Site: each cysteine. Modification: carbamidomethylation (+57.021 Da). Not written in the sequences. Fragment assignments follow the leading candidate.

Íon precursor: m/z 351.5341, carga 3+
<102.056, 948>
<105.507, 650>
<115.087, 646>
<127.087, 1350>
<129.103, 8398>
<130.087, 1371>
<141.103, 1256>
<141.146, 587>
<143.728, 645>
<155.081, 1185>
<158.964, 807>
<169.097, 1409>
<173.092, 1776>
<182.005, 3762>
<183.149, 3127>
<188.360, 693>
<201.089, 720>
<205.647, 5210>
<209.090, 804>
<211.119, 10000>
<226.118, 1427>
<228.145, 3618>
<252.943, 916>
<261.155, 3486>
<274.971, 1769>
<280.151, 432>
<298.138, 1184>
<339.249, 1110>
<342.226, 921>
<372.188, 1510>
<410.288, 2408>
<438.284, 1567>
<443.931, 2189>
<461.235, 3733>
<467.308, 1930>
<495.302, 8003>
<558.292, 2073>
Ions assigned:
y_2 261.155
y_4 461.235
y_5 558.292
b_2 228.145
b_4 438.284
b_5 495.302
y_1-H2O 129.103
y_1-NH3 130.087
y_3-H2O 372.188
b_2-NH3 211.119
a_4 410.288
a_5 467.308
internal GP-CO 127.087
internal PA-CO 141.103
internal GP 155.081
internal PA 169.097
internal AE-CO 173.092
internal AE 201.089
internal GPA 226.118
internal PAE 298.138
imm(E) 102.056
Leading candidate: ARPIGPAENK
Confidence in the match: confident, 99%
Other candidates: nothing close
Modified residues: none
Elemental formula: C45H77N15O14
Precursor error: +2.9 ppm
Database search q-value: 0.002
From protein: Multidrug-efflux transporter (HMPREF9195_02028, A0AA87TE65)
Protein positions: 6-15
Residues the ladder does not order: A1-R2, P3-I4, A7-E8, N9-K10

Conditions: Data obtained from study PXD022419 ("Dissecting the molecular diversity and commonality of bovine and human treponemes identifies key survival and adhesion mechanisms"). Conditions of this sample: material: cell pellet. The sample was digested using trypsin. MS/MS acquired on Q Exactive.